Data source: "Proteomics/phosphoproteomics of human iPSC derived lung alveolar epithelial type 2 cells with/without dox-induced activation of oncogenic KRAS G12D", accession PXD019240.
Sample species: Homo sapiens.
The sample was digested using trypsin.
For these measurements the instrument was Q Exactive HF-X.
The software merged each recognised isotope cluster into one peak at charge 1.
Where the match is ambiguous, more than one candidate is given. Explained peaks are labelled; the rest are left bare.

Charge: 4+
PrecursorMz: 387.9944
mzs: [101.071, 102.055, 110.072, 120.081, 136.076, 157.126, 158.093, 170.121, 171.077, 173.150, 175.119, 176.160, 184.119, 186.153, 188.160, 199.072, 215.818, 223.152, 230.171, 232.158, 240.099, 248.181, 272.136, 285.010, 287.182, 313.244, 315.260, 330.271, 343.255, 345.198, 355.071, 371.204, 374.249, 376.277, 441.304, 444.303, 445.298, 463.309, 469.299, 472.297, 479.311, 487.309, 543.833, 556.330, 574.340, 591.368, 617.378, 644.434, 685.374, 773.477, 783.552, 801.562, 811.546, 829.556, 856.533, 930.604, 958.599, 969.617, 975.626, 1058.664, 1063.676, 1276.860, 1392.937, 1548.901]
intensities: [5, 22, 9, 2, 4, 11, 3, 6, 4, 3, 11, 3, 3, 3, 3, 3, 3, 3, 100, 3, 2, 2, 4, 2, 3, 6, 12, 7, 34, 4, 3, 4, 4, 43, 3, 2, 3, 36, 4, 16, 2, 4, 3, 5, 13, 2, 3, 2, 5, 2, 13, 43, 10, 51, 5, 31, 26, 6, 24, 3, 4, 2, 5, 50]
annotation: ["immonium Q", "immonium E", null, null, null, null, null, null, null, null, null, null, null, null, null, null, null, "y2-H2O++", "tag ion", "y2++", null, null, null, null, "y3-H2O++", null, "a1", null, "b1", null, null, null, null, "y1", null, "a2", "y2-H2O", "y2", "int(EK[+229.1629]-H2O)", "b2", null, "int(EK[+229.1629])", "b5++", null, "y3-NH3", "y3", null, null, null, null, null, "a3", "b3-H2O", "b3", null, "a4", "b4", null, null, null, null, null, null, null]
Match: [+229.1629]-IEK[+229.1629]EQSK[+229.1629] (0.99)
Molecular formula: C60[13C]12H124N13[15N]3O20 | Monoisotopic mass: 1547.9491 Da | Bond coverage: 6 of 6